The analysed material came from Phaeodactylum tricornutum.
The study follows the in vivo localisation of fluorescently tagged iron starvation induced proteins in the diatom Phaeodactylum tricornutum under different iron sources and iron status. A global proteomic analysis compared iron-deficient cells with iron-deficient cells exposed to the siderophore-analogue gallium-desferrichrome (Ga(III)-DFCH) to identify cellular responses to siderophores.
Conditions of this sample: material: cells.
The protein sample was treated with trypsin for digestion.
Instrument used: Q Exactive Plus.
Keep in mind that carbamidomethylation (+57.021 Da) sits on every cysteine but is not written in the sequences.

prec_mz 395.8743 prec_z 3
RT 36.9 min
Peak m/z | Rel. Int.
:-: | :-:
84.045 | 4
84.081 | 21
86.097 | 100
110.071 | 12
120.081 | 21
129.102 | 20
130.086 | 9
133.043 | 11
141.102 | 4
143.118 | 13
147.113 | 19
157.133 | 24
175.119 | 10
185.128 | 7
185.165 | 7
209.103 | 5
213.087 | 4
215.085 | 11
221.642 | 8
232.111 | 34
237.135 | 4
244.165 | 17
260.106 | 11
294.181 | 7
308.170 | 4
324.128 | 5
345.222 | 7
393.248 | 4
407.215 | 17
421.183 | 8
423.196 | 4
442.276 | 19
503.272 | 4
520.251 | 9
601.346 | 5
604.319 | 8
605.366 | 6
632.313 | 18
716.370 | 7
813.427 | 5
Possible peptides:
#1 CVIPDAHVFK - 99%
Elemental formula: C54H84N14O14S
Calculated mass: 1184.6012 Da
Intensity explained: 68%
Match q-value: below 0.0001
Protein: NECAP PHear domain-containing protein (PTTT1_LOCUS29162, A0A8J9SYL8)
Protein positions: 11-20
Residues the ladder does not order: C1-V2, A6-H7
Fragment matches:
| m/z | ion |
|---|---|
| 84.08 | imm K-NH3 |
| 86.10 | imm L/I |
| 110.07 | imm H |
| 120.08 | imm F |
| 129.10 | y1-H2O |
| 130.09 | y1-NH3 |
| 133.04 | a1 |
| 147.11 | y1 |
| 209.10 | internal AH |
| 213.09 | internal PD |
| 232.11 | a2 |
| 237.14 | internal HV |
| 260.11 | b2 |
| 294.18 | y2 |
| 308.17 | internal AHV |
| 324.13 | internal DAH |
| 393.25 | y3 |
| 407.22 | y7^2 |
| 421.18 | internal PDAH |
| 423.20 | internal DAHV |
| 520.25 | b9^2 |
| 601.35 | y5 |
| 716.37 | y6 |
| 813.43 | y7 |